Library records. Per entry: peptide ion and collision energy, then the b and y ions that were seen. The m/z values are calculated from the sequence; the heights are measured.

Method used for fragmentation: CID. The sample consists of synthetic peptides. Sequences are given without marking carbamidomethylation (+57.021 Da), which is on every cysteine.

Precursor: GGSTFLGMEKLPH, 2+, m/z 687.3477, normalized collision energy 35
253.13 33 y2+
303.13 2 b4+
366.21 9 y3+
406.21 2 y7++
450.20 5 b5+
462.75 6 y8++
494.31 15 y4+
536.29 14 y9++
563.28 6 b6+
586.81 10 y10++
609.81 7 b12++
620.30 3 b7+
623.35 20 y5+
630.33 7 y11++
658.84 6 y12++
751.34 3 b8+
754.39 15 y6+
811.41 99 y7+
880.39 8 b9+
924.50 44 y8+
1008.48 17 b10+
1071.57 10 y9+
1121.57 100 b11+
1218.62 12 b12+

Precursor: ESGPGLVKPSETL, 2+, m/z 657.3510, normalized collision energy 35
233.15 13 y2+
362.19 1 y3+
428.18 1 b5+
443.77 1 y8++
520.80 28 y10++
541.26 23 b6+
546.28 58 y5+
549.31 31 y11++
591.80 19 b12++
592.83 12 y12++
640.33 40 b7+
674.37 100 y6+
768.43 17 b8+
773.44 82 y7+
865.48 4 b9+
886.52 8 y8+
943.55 4 y9+
952.51 4 b10+
1040.60 8 y10+
1081.55 26 b11+
1097.62 5 y11+
1182.60 2 b12+

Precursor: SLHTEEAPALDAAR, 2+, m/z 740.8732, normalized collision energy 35
317.19 11 y3+
338.18 16 b3+
432.22 7 y4+
439.23 13 b4+
545.30 3 y5+
568.27 20 b5+
616.34 3 y6+
618.30 2 b12++
640.82 100 y12++
653.82 2 b13++
697.32 30 b6+
713.39 84 y7+
768.35 38 b7+
784.43 43 y8+
913.47 46 y9+
936.44 3 b9+
1042.52 41 y10+
1049.53 7 b10+
1143.56 61 y11+
1164.55 10 b11+
1306.63 3 b13+

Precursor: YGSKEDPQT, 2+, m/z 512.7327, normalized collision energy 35
221.09 5 b2+
345.18 23 y3+
431.20 3 y8++
436.22 5 b4+
453.20 100 b8++
460.20 3 y4+
565.26 3 b5+
680.29 41 b6+
804.37 5 y7+
861.39 3 y8+
905.40 10 b8+

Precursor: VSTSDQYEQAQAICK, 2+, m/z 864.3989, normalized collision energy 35
307.14 53 y2+
420.23 39 y3+
474.23 3 y8++
490.21 21 b5+
491.26 61 y4+
555.77 5 y9++
618.27 16 b6+
619.32 45 y5+
677.31 11 y11++
690.36 66 y6+
720.82 11 y12++
771.35 76 y13++
781.34 26 b7+
814.86 24 y14++
818.42 95 y7+
910.38 13 b8+
947.46 100 y8+
1038.44 16 b9+
1109.47 24 b10+
1110.52 95 y9+
1237.53 26 b11+
1238.58 63 y10+
1308.57 32 b12+
1353.61 37 y11+
1421.65 53 b13+
1440.64 24 y12+
1541.69 5 y13+
1581.68 21 b14+